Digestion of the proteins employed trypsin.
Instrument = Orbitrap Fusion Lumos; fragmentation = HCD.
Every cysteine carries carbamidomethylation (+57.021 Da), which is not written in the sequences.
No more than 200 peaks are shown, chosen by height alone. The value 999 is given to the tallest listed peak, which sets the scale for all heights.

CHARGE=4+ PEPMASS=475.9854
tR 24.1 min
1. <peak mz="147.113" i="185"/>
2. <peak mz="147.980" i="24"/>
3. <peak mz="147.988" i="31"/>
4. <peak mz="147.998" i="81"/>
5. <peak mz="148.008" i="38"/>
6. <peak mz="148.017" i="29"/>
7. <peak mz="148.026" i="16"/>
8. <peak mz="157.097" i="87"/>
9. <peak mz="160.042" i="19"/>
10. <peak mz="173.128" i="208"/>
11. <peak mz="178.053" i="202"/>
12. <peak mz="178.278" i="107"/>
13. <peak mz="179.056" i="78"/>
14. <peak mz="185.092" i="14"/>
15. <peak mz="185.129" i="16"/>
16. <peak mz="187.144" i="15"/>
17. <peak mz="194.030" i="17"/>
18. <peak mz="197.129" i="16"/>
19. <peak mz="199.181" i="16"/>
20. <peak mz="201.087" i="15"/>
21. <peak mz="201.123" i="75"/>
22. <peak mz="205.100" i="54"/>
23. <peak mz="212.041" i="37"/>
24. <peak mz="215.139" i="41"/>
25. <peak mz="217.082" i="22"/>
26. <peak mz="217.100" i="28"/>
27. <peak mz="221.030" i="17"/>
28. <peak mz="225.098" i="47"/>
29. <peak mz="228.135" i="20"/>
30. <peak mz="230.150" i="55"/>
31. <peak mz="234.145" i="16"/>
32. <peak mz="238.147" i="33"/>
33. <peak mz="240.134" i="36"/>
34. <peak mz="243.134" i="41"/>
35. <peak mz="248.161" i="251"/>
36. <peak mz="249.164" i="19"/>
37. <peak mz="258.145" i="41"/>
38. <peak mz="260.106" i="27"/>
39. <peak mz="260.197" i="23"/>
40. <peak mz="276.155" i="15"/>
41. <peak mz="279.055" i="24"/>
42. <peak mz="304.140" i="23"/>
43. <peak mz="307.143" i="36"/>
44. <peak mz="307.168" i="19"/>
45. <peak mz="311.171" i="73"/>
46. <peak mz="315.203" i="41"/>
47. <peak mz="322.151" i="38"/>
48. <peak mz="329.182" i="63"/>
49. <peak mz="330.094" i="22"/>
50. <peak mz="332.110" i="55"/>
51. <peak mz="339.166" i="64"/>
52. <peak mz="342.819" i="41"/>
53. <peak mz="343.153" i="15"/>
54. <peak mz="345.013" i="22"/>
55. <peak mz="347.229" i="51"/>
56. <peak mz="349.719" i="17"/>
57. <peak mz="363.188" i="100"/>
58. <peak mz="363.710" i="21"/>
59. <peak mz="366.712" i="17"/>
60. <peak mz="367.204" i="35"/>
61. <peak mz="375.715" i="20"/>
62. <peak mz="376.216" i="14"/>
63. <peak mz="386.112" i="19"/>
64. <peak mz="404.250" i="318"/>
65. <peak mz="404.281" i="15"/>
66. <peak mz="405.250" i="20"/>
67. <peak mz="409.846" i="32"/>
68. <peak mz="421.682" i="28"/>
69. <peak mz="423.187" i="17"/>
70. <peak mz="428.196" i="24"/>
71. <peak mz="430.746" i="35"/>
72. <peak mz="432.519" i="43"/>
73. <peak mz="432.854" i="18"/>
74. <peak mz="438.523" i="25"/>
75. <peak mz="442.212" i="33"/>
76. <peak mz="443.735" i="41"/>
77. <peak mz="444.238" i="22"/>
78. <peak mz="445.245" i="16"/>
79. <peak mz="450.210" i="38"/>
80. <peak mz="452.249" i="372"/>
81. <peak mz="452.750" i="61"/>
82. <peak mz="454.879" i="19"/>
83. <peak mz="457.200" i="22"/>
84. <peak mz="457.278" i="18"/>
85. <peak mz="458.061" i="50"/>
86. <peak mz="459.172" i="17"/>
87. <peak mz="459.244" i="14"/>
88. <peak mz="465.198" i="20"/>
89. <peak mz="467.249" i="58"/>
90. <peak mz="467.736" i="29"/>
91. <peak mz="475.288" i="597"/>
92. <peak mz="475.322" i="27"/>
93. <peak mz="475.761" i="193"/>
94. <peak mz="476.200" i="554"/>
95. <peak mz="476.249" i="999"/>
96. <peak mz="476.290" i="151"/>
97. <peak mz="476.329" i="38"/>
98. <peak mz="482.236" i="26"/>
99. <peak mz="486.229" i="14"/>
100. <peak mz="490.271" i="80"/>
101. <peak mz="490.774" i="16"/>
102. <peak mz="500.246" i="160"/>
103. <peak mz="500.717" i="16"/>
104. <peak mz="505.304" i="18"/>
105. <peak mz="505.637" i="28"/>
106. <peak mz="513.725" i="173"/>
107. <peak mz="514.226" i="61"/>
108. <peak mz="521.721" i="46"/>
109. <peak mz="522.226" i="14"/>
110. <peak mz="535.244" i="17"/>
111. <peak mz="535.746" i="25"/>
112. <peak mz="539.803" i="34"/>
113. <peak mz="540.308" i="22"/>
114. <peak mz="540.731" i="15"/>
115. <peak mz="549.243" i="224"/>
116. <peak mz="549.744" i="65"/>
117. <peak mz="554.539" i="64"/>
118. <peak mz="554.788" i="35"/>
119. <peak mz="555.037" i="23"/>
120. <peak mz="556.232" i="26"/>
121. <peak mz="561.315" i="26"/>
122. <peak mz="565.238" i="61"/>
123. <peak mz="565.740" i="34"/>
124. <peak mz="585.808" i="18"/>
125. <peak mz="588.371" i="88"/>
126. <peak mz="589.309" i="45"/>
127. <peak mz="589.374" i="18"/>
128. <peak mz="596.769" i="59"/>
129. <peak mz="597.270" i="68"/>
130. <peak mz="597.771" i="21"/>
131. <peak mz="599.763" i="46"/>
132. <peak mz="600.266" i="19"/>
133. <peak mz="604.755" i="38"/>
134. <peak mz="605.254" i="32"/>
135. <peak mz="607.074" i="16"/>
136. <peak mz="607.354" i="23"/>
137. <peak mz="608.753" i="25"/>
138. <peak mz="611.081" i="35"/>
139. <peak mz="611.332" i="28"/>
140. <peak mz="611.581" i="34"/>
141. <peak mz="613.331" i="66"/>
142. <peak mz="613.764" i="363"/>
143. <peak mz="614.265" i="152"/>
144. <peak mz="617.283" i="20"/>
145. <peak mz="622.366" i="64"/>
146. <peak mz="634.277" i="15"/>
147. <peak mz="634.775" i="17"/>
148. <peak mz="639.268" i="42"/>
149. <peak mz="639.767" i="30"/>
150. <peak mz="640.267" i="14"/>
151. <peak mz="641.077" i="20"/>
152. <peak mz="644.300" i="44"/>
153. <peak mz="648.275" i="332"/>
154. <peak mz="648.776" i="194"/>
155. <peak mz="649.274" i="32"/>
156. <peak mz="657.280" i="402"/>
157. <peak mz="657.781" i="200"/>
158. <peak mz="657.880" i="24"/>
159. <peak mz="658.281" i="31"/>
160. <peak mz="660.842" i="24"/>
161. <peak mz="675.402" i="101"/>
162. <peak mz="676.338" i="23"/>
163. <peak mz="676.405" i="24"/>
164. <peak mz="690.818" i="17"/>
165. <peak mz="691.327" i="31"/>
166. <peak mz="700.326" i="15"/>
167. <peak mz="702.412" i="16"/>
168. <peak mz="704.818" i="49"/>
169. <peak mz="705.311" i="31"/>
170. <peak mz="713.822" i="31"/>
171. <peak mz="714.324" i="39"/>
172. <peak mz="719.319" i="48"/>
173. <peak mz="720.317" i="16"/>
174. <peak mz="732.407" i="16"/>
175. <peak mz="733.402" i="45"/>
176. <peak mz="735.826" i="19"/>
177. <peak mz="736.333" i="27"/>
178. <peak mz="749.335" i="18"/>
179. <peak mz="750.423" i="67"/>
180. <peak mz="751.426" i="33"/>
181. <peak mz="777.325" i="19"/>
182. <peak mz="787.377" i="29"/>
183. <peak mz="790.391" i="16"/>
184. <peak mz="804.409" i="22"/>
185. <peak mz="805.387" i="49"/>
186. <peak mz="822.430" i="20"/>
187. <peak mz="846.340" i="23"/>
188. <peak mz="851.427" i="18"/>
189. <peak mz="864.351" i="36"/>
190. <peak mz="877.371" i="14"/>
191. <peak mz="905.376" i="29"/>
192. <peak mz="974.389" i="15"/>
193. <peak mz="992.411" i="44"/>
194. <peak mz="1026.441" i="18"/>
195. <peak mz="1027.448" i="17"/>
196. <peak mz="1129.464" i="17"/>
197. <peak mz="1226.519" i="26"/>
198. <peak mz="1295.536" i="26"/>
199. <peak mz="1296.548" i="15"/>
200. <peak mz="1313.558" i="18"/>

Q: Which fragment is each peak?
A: 147.113 y1; 248.161 y2; 347.229 y3; 404.250 y4; 238.147 y5^2; 588.371 y6; 675.402 y7; 660.842 y13^2; 790.391 y15^2; 185.092 b2; 322.151 b3; 450.210 b4; 1026.441 b9; 513.725 b9^2; 342.819 b9^3; 549.243 b10^2; 1226.519 b11; 613.764 b11^2; 1313.558 b12; 657.280 b12^2; 438.523 b12^3; 713.822 b13^2; 749.335 b14^2; 230.150 y2-H2O; 457.278 y5-H2O; 304.140 b3-H2O; 540.731 b10-NH3^2; 604.755 b11-H2O^2; 1295.536 b12-H2O; 648.275 b12-H2O^2; 704.818 b13-H2O^2; 157.097 a2; 173.128 int(SL-CO); 185.129 int(LA); 201.087 int(AE); 201.123 int(SL); 217.082 int(ES); 225.098 int(SH); 228.135 int(AGV); 240.134 int(GVT-H2O); 258.145 int(GVT); 260.106 int(QM); 329.182 int(SLAG); 249.164 y2+i; 343.153 b9^3+i; 405.250 y4+i; 514.226 b9^2+i; 549.744 b10^2+i; 589.374 y6+i; 605.254 b11-H2O^2+i; 614.265 b11^2+i; 648.776 b12-H2O^2+i; 649.274 b12-H2O^2+2i; 657.781 b12^2+i; 658.281 b12^2+2i; 676.405 y7+i; 714.324 b13^2+i; 1027.448 b9+i; 1296.548 b12-H2O+i

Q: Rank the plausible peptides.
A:
#1 PSHQMSRSDAESLAGVTK (99%)